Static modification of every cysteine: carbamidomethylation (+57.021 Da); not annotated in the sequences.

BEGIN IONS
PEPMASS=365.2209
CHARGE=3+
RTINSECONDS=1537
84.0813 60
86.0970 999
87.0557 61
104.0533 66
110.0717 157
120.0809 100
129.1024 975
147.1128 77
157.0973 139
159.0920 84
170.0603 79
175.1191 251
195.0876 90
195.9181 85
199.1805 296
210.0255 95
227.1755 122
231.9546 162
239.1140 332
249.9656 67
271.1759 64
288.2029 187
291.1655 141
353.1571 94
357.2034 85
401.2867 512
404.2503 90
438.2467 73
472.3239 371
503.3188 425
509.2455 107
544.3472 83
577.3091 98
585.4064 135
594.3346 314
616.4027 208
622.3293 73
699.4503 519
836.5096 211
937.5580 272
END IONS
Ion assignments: 86.0970: immonium L/I | 87.0557: immonium N | 110.0717: immonium H | 129.1024: a2+ | 157.0973: b2+ | 175.1191: y1+ | 199.1805: internal-LL-CO | 227.1755: internal-LL | 239.1140: internal-TH | 271.1759: y2-NH3+ | 288.2029: y2+ | 353.1571: internal-THN | 401.2867: y3+ | 472.3239: y4+ | 509.2455: b5+ | 585.4064: y5+ | 594.3346: a6+ | 622.3293: b6+ | 699.4503: y6+ | 836.5096: y7+ | 937.5580: y8+
Putative peptide: GVTHNIALLR
Conf.: confident, 99%
Mods: none | Elemental formula: C48H84N16O13 | Precursor error: +0.5 ppm | Share of listed intensity explained: 74% | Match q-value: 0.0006 | Stretches of unproven order: G1-V2

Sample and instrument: enzyme=trypsin. Measured on Q Exactive Plus.